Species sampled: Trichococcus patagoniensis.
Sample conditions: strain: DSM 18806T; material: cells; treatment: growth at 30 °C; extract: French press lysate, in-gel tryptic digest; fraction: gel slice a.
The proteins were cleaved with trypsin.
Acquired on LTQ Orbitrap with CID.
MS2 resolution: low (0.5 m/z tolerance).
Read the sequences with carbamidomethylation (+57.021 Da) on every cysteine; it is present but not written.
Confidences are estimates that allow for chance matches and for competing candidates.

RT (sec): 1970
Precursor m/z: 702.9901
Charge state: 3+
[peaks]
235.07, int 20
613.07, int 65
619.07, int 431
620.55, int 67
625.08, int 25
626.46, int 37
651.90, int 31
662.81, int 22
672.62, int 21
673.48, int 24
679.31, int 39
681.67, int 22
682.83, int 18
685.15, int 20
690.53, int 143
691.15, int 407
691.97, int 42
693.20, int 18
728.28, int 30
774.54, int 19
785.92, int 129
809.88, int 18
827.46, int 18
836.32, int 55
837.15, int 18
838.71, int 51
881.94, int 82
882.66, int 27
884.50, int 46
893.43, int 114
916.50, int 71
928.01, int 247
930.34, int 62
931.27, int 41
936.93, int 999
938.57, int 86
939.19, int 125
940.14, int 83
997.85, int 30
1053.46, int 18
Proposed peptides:
#1 AYSNTDMAEAIGQS[Formyl]VGHTAR: 25%
#2 AYSNTDMAEAIGQSVGHT[Formyl]AR: 10%
Observed mass: 2105.948 Da
Peak identities, taking the likeliest candidate: b2 = 235.07, b12++ = 613.07, y18+++ = 625.08, y13++ = 662.81, y14++ = 728.28, y15++ = 785.92, y17-H2O++ = 884.50, y17++ = 893.43, y18-H2O++ = 928.01, y18++ = 936.93, y10 = 1053.46